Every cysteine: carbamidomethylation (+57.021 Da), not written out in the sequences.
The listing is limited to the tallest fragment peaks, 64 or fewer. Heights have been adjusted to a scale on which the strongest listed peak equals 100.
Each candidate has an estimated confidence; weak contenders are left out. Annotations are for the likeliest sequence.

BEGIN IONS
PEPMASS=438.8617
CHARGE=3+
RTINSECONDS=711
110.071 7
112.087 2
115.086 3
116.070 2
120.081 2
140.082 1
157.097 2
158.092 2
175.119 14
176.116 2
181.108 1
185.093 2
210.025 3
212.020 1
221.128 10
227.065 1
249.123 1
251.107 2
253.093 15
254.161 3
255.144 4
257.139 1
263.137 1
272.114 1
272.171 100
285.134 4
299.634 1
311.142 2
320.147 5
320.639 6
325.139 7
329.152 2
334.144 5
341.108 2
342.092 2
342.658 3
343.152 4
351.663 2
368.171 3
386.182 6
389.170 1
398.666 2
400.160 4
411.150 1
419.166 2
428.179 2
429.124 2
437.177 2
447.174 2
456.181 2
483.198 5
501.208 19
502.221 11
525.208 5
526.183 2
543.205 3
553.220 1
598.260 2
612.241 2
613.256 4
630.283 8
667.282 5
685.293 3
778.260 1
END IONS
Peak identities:
- 175.119: y1 +R
- 272.171: y2 +P
- 502.221: y4 +DD
- 630.283: y5 +Q
- 249.123: b2 +TF
- 386.182: b3 +H
- 501.208: b4 +D
- 251.107: b4^2
- 598.260: b5 +P
- 299.634: b5^2
- 685.293: b6 +S
- 343.152: b6^2
- 158.092: y1-NH3
- 254.161: y2-H2O
- 255.144: y2-NH3
- 613.256: y5-NH3
- 368.171: b3-H2O
- 483.198: b4-H2O
- 667.282: b6-H2O
- 334.144: b6-H2O^2
- 398.666: b7-NH3^2
- 456.181: b8-NH3^2
- 221.128: a2
- 157.097: int. PS-CO
- 185.093: int. PS
- 253.093: int. HD
- 257.139: int. FH-CO
- 285.134: int. FH
- 400.160: int. FHD
- 428.179: int. DPSQ
- 437.177: int. HDPS
- 543.205: int. PSQDD
- 110.071: immonium H
- 112.087: immonium R-NH3
- 120.081: immonium F
Call: TFHDPSQDDPR
Confidence: 99%
Chemical formula: C55H79N17O21
Precursor mass error: -0.3 ppm
Share of listed intensity explained: 79%
Bond coverage: 8 of 10

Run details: Experimental condition: material: biological traces on historical clothing; extract: SDS-PAGE single band, trypsin digest. Protease for the digest: trypsin. Spectra were acquired on Orbitrap Astral.